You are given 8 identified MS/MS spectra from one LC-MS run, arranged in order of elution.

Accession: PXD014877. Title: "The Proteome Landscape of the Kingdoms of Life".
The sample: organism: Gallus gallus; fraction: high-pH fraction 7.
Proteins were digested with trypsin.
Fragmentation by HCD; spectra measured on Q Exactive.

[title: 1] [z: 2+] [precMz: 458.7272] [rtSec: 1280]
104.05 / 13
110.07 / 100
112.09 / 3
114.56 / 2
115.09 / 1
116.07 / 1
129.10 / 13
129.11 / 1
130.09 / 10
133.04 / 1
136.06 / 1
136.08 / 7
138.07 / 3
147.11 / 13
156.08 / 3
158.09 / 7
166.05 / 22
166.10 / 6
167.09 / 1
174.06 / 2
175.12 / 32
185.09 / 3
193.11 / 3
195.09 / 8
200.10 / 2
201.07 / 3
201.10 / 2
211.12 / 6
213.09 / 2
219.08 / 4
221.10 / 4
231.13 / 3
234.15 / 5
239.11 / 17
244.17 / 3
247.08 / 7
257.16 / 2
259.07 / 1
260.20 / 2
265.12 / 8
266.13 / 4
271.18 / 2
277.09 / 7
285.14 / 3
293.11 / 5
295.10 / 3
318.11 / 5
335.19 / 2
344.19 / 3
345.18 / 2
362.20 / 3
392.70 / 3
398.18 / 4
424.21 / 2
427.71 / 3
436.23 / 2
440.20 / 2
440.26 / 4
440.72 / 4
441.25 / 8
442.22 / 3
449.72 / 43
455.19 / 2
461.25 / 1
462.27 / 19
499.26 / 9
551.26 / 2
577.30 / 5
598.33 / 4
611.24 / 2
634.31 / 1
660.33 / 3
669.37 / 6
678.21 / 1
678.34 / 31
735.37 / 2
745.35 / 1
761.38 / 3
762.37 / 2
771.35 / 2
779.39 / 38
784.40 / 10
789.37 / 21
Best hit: MDAVHQSK at M+1
ID confidence: 90%
Backbone bonds with an ion: 7 of 7
Species: Gallus gallus
Measured neutral mass: 915.440 Da (M+1 peak)
Order not fixed by the main ion series: none
Fragment matches: 147.11 (y1); 234.15 (y2); 362.20 (y3); 499.26 (y4); 598.33 (y5); 669.37 (y6); 335.19 (y6++); 784.40 (y7); 392.70 (y7++); 247.08 (b2); 318.11 (b3); 129.10 (y1-H2O); 130.09 (y1-NH3); 344.19 (y3-H2O); 345.18 (y3-NH3); 219.08 (a2); 436.23 (int. AVHQ); 104.05 (Imm-M); 110.07 (Imm-H)

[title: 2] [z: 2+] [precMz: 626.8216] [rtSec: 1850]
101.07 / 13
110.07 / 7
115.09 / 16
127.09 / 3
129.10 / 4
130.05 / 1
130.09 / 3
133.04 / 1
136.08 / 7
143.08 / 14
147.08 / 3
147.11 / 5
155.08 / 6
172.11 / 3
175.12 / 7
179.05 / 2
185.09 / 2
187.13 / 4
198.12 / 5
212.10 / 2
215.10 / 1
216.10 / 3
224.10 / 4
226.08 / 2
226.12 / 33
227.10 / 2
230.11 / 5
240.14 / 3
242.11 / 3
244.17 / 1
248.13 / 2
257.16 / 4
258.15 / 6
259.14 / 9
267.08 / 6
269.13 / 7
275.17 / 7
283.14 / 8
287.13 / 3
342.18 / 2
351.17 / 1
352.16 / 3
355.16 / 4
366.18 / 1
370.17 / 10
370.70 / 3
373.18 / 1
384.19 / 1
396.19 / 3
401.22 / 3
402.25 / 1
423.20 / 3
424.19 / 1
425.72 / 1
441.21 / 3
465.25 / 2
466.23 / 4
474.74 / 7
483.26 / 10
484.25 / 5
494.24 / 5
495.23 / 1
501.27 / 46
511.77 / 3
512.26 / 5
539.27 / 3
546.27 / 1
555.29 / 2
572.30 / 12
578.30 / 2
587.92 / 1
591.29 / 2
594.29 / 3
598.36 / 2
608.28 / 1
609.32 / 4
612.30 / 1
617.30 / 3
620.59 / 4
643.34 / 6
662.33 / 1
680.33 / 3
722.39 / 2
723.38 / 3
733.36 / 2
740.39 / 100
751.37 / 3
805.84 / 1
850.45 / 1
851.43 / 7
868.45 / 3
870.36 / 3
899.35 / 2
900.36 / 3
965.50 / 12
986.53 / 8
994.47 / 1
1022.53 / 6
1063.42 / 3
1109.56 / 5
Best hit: AASGPQPAAPEQK at M+1
ID confidence: 99%
Backbone bonds with an ion: 10 of 12
Measured neutral mass: 1251.629 Da (M+1 peak)
Order not fixed by the main ion series: P10-E11
Fragment matches: 147.11 (y1); 275.17 (y2); 501.27 (y4); 572.30 (y5); 643.34 (y6); 740.39 (y7); 370.70 (y7++); 868.45 (y8); 965.50 (y9); 483.26 (y9++); 1022.53 (y10); 511.77 (y10++); 1109.56 (y11); 555.29 (y11++); 143.08 (b2); 230.11 (b3); 287.13 (b4); 384.19 (b5); 512.26 (b6); 680.33 (b8); 751.37 (b9); 129.10 (y1-H2O); 130.09 (y1-NH3); 257.16 (y2-H2O); 258.15 (y2-NH3); 722.39 (y7-H2O); 723.38 (y7-NH3); 850.45 (y8-H2O); 851.43 (y8-NH3); 425.72 (y8-H2O++); 474.74 (y9-NH3++); 546.27 (y11-H2O++); 212.10 (b3-H2O); 269.13 (b4-H2O); 366.18 (b5-H2O); 494.24 (b6-H2O); 591.29 (b7-H2O); 662.33 (b8-H2O); 733.36 (b9-H2O); 115.09 (a2); 259.14 (a4); 484.25 (a6); 127.09 (int. GP-CO); 155.08 (int. GP); 198.12 (int. PQ-CO); 216.10 (int. ASG); 224.10 (int. SGP-H2O); 226.12 (int. PQ); 227.10 (int. PE); 240.14 (int. PAA); 242.11 (int. SGP); 283.14 (int. GPQ); 355.16 (int. PEQ); 370.17 (int. SGPQ); 465.25 (int. PQPAA); 466.23 (int. PAAPE); 594.29 (int. PAAPEQ); 101.07 (Imm-Q)

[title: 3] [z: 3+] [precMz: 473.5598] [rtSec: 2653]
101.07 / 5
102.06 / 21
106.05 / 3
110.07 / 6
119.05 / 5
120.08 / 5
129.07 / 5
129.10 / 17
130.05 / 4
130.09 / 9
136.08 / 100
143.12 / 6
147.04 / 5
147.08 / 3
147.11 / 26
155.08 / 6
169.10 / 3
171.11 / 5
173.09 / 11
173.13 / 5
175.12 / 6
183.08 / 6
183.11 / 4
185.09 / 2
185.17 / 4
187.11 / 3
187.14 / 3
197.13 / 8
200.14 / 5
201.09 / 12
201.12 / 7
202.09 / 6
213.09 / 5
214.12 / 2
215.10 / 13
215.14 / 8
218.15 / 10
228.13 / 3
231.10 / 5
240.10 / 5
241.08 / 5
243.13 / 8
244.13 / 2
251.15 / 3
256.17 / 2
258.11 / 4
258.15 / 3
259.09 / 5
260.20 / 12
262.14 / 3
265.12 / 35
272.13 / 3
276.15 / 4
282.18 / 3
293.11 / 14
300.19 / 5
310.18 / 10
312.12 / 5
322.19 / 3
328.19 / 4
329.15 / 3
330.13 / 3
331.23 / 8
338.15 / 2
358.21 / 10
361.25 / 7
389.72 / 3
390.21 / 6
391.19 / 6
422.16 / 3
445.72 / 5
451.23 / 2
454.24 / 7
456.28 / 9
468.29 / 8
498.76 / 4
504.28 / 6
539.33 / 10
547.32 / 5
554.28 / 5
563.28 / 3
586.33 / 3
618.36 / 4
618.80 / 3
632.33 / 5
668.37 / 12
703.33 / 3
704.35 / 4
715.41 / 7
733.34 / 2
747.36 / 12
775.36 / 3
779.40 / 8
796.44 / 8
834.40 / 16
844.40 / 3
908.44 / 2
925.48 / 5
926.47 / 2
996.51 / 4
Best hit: YEEAEQEAHLAK at M+1
ID confidence: 99%
Backbone bonds with an ion: 10 of 11
Species: Gallus gallus
Measured neutral mass: 1417.658 Da (M+1 peak)
Order not fixed by the main ion series: Y1-E2
Fragment matches: 147.11 (y1); 218.15 (y2); 331.23 (y3); 468.29 (y4); 539.33 (y5); 668.37 (y6); 796.44 (y7); 925.48 (y8); 996.51 (y9); 498.76 (y9++); 563.28 (y10++); 293.11 (b2); 422.16 (b3); 129.10 (y1-H2O); 130.09 (y1-NH3); 200.14 (y2-H2O); 201.12 (y2-NH3); 779.40 (y7-NH3); 389.72 (y7-H2O++); 390.21 (y7-NH3++); 908.44 (y8-NH3); 454.24 (y8-H2O++); 554.28 (y10-H2O++); 618.80 (y11-H2O++); 265.12 (a2); 173.09 (int. EA-CO); 183.08 (int. EA-H2O); 201.09 (int. EA); 231.10 (int. EE-CO); 240.10 (int. EQ-H2O); 241.08 (int. EE-H2O); 251.15 (int. HL); 258.11 (int. EQ); 259.09 (int. EE); 312.12 (int. EEA-H2O); 322.19 (int. AHL); 329.15 (int. AEQ); 330.13 (int. EEA); 338.15 (int. EAH); 451.23 (int. EAHL); 101.07 (Imm-Q); 102.06 (Imm-E); 110.07 (Imm-H); 136.08 (Imm-Y)

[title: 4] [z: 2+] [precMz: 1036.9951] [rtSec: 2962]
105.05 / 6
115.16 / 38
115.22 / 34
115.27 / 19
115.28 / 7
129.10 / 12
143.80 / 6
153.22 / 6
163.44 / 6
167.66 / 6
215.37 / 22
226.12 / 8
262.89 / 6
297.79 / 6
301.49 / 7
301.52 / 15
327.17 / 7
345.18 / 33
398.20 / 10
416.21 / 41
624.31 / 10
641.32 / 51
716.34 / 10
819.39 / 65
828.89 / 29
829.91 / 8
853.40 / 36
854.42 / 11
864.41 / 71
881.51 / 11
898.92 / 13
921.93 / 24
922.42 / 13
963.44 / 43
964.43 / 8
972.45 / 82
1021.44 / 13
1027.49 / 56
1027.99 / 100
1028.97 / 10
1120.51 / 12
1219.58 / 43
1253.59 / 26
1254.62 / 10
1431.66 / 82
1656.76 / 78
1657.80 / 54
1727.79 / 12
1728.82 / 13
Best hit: KTDAPQPDVVSDEREEEK at M+1
ID confidence: 99%
Backbone bonds with an ion: 11 of 17
Measured neutral mass: 2071.976 Da (M+1 peak)
Order not fixed by the main ion series: P5-Q6, P7-D8, S11-D12, E13-E16
Fragment matches: 819.39 (y6); 1021.44 (y8); 1120.51 (y9); 1219.58 (y10); 1431.66 (y12); 716.34 (y12++); 1656.76 (y14); 828.89 (y14++); 1727.79 (y15); 864.41 (y15++); 921.93 (y16++); 972.45 (y17++); 345.18 (b3); 416.21 (b4); 641.32 (b6); 853.40 (b8); 1253.59 (b12); 898.92 (b16++); 963.44 (b17++); 129.10 (y1-H2O); 327.17 (b3-H2O); 398.20 (b4-H2O); 624.31 (b6-NH3); 1027.49 (precursor-H2O++); 1027.99 (precursor-NH3++); 226.12 (int. PQ)

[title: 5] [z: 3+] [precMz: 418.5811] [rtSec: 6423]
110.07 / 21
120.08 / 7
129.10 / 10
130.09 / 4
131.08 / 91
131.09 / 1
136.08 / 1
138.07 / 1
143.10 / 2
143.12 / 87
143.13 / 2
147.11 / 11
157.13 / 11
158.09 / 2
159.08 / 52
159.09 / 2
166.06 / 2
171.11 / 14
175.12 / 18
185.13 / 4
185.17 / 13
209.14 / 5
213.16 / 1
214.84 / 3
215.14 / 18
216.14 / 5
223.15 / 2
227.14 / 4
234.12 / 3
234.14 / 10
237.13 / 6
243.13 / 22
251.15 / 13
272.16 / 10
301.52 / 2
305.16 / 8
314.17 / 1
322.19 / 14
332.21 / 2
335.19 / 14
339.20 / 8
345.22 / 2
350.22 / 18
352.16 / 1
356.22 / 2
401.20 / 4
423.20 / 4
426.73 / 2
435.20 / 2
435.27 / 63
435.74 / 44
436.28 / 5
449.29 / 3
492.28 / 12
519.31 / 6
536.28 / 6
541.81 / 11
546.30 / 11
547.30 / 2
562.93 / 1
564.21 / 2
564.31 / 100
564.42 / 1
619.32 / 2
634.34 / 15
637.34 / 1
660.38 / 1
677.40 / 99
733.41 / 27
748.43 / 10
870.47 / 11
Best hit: GLVLHVDAITSK at M+1
ID confidence: 99%
Backbone bonds with an ion: 9 of 11
Species: Gallus gallus
Measured neutral mass: 1252.721 Da (M+1 peak)
Order not fixed by the main ion series: G1-L2, A8-I9
Fragment matches: 147.11 (y1); 234.14 (y2); 335.19 (y3); 519.31 (y5); 634.34 (y6); 733.41 (y7); 870.47 (y8); 435.74 (y8++); 492.28 (y9++); 541.81 (y10++); 171.11 (b2); 129.10 (y1-H2O); 130.09 (y1-NH3); 216.14 (y2-H2O); 426.73 (y8-H2O++); 143.12 (a2); 350.22 (int. VLH); 401.20 (int. DAIT); 423.20 (int. HVDA); 449.29 (int. VLHV); 110.07 (Imm-H)

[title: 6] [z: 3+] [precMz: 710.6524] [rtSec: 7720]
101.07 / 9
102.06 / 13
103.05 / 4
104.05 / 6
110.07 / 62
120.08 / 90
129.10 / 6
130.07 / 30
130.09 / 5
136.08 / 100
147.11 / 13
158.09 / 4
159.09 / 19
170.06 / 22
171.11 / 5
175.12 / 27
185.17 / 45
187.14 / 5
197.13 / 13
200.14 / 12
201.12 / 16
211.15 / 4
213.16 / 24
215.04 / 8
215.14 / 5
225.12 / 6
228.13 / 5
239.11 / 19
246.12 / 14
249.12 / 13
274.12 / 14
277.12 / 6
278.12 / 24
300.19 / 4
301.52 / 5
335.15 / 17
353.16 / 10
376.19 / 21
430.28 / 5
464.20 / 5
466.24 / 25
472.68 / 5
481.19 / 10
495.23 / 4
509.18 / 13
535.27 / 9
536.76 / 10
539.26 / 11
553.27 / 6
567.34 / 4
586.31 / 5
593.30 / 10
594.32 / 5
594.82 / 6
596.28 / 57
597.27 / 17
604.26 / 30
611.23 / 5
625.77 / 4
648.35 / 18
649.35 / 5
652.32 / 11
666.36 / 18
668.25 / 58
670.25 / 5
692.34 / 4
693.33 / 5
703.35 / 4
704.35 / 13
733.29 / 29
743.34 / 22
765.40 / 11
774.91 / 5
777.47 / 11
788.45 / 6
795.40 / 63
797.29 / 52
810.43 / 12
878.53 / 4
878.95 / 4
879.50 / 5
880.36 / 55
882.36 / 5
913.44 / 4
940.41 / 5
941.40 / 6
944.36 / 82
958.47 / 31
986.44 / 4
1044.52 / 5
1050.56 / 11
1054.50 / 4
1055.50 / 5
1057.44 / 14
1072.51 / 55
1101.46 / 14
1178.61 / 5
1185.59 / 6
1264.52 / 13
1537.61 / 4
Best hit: THNISLEYNIFEGM(ox)EC(cam)R at M+1
ID confidence: 99%
Backbone bonds with an ion: 15 of 16
Measured neutral mass: 2128.935 Da (M+1 peak)
Order not fixed by the main ion series: T1-H2
Fragment matches: 175.12 (y1); 335.15 (y2); 464.20 (y3); 611.23 (y4); 668.25 (y5); 797.29 (y6); 944.36 (y7); 472.68 (y7++); 1057.44 (y8); 239.11 (b2); 353.16 (b3); 466.24 (b4); 553.27 (b5); 666.36 (b6); 795.40 (b7); 958.47 (b8); 1072.51 (b9); 536.76 (b9++); 1185.59 (b10); 593.30 (b10++); 158.09 (y1-NH3); 604.26 (y5-CH4SO); 733.29 (y6-CH4SO); 880.36 (y7-CH4SO); 535.27 (b5-H2O); 648.35 (b6-H2O); 1054.50 (b9-H2O); 1044.52 (a9); 200.14 (int. NI-CO); 201.12 (int. IS); 228.13 (int. NI); 249.12 (int. FE-CO); 277.12 (int. FE); 278.12 (int. YN); 102.06 (Imm-E); 104.05 (Imm-M); 110.07 (Imm-H); 120.08 (Imm-F); 136.08 (Imm-Y); 1055.50 (b9-H2O iso1)

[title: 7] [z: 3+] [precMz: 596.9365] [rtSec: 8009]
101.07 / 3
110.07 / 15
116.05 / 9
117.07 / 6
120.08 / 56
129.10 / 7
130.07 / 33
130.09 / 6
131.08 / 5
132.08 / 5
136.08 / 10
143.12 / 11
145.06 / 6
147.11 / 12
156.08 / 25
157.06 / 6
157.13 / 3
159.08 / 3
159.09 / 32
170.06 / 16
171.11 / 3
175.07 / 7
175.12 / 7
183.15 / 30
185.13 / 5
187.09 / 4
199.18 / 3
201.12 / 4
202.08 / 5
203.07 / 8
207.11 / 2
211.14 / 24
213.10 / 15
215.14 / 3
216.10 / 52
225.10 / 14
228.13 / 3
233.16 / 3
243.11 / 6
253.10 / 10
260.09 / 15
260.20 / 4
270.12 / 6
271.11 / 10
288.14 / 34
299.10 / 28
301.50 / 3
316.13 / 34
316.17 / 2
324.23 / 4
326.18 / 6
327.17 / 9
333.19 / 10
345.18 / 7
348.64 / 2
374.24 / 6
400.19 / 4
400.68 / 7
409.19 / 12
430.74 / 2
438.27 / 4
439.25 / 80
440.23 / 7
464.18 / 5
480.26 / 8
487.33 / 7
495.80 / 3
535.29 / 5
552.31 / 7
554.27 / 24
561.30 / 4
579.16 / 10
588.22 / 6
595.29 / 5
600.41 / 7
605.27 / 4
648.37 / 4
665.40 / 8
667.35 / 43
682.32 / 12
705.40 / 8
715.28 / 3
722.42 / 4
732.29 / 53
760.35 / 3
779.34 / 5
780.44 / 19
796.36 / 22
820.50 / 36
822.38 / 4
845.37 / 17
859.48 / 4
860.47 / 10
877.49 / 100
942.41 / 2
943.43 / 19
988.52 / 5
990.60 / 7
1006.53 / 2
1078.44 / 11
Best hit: GSSDRNDIFNSDFWK at M+1
ID confidence: 99%
Backbone bonds with an ion: 9 of 14
Measured neutral mass: 1787.788 Da (M+1 peak)
Order not fixed by the main ion series: G1-S2, S3-D7
Fragment matches: 147.11 (y1); 333.19 (y2); 480.26 (y3); 595.29 (y4); 682.32 (y5); 796.36 (y6); 943.43 (y7); 822.38 (y13++); 145.06 (b2); 732.29 (b7); 845.37 (b8); 129.10 (y1-H2O); 130.09 (y1-NH3); 316.17 (y2-NH3); 779.34 (y6-NH3); 243.11 (b5-H2O++); 117.07 (a2); 464.18 (int. FNSD); 120.08 (Imm-F); 159.09 (Imm-W)

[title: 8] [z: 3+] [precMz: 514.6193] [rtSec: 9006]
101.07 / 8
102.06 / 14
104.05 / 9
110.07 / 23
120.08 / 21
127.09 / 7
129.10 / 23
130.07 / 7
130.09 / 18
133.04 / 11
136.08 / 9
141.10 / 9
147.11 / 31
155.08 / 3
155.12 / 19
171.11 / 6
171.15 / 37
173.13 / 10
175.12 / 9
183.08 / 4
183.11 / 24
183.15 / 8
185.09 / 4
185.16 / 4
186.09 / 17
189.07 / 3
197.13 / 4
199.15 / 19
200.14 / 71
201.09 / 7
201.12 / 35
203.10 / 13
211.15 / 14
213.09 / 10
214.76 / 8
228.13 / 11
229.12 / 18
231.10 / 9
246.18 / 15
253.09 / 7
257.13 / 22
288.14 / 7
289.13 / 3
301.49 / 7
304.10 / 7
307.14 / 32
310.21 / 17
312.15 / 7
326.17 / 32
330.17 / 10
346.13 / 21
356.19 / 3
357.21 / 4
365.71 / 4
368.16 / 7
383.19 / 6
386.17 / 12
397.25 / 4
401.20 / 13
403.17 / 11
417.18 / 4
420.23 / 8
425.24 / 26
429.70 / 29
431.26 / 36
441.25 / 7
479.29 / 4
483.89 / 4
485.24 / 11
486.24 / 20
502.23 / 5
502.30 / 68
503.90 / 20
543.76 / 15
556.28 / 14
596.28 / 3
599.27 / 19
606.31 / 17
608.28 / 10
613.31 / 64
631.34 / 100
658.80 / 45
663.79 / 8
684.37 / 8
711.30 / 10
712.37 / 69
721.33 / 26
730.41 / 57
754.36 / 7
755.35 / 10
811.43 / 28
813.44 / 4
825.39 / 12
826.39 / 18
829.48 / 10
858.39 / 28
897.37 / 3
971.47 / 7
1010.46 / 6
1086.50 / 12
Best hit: DPIVMGVVVEAGQVK at M+1
ID confidence: 99%
Backbone bonds with an ion: 12 of 14
Species: Gallus gallus
Measured neutral mass: 1540.836 Da (M+1 peak)
Order not fixed by the main ion series: D1-P2, G12-Q13
Fragment matches: 147.11 (y1); 246.18 (y2); 431.26 (y4); 502.30 (y5); 631.34 (y6); 730.41 (y7); 365.71 (y7++); 829.48 (y8); 213.09 (b2); 326.17 (b3); 425.24 (b4); 556.28 (b5); 613.31 (b6); 712.37 (b7); 811.43 (b8); 129.10 (y1-H2O); 130.09 (y1-NH3); 357.21 (y3-NH3); 185.09 (a2); 397.25 (a4); 257.13 (int. AGQ); 288.14 (int. VMG); 310.21 (int. PIV); 386.17 (int. EAGQ); 441.25 (int. PIVM); 101.07 (Imm-Q); 102.06 (Imm-E); 104.05 (Imm-M)